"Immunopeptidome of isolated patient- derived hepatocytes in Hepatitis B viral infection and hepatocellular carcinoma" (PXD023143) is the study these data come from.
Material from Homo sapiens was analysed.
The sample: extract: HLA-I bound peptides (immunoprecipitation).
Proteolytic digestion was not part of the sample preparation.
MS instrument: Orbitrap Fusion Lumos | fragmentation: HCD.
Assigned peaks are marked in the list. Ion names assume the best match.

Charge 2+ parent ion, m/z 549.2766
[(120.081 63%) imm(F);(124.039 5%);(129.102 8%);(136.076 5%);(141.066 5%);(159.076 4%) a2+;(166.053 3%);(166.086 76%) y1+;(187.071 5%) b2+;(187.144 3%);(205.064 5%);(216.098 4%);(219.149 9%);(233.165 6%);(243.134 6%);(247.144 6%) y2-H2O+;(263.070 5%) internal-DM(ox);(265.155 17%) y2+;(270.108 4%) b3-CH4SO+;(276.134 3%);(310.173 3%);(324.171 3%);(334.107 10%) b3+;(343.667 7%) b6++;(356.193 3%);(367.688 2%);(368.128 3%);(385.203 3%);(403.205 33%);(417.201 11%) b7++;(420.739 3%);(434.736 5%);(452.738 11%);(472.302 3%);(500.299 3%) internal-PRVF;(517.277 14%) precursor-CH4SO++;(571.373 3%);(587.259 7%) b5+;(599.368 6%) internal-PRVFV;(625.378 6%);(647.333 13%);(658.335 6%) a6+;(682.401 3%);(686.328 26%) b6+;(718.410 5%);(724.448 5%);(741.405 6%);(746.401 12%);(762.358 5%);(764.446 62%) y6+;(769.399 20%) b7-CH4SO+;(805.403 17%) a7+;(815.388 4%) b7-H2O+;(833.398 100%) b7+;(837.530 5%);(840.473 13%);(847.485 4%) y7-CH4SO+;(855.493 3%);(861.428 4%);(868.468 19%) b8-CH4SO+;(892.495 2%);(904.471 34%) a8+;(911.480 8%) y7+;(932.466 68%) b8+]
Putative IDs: {"ADM(ox)PRVFVF": "99%"}
Mods: oxidation on M3 | Molecular formula: C51H76N12O13S | Cleavages seen: 6 of 8 | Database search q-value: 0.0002 | Protein: Vang-like protein 1 (VANGL1, Q8TAA9) | Protein's organism: Homo sapiens | Order not fixed by the main ion series: A1-D2, P4-R5